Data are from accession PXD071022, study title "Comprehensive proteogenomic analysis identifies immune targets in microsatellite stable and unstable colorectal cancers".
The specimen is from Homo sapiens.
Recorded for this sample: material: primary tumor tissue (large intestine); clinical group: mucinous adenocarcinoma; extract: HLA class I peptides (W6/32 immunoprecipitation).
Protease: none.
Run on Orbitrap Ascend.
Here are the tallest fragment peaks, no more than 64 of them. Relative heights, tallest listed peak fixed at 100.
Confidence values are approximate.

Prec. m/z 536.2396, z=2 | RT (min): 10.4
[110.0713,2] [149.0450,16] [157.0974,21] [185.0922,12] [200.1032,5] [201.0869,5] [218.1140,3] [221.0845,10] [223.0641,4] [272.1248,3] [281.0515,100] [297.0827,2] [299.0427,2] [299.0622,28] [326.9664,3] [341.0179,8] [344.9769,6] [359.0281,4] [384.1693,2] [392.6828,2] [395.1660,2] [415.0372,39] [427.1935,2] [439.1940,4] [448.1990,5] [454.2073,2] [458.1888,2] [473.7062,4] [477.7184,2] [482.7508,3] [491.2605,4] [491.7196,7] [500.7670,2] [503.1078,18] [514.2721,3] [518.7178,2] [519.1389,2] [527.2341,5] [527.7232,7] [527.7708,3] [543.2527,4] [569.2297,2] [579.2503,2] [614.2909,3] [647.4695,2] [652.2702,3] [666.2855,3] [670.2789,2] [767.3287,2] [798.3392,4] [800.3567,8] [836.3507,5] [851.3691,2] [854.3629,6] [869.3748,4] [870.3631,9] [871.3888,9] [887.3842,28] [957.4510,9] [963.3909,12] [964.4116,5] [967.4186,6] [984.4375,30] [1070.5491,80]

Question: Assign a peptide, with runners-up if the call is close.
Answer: SPSGEAHSTQA, high, 99%

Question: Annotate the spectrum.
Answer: 218.1140 [y2] | 543.2527 [y5] | 614.2909 [y6] | 800.3567 [y8] | 887.3842 [y9] | 984.4375 [y10] | 185.0922 [b2] | 272.1248 [b3] | 458.1888 [b5] | 666.2855 [b7] | 854.3629 [b9] | 491.7196 [b10^2+] | 200.1032 [y2-18] | 201.0869 [y2-17] | 869.3748 [y9-18] | 870.3631 [y9-17] | 967.4186 [y10-17] | 836.3507 [b9-18] | 964.4116 [b10-18] | 157.0974 [a2] | 527.2341 [parent-18^2+] | 527.7232 [parent-17^2+] | 395.1660 [int(GEAH)] | 454.2073 [int(HSTQ)] | 579.2503 [int(PSGEAH)] | 110.0713 [Imm-H]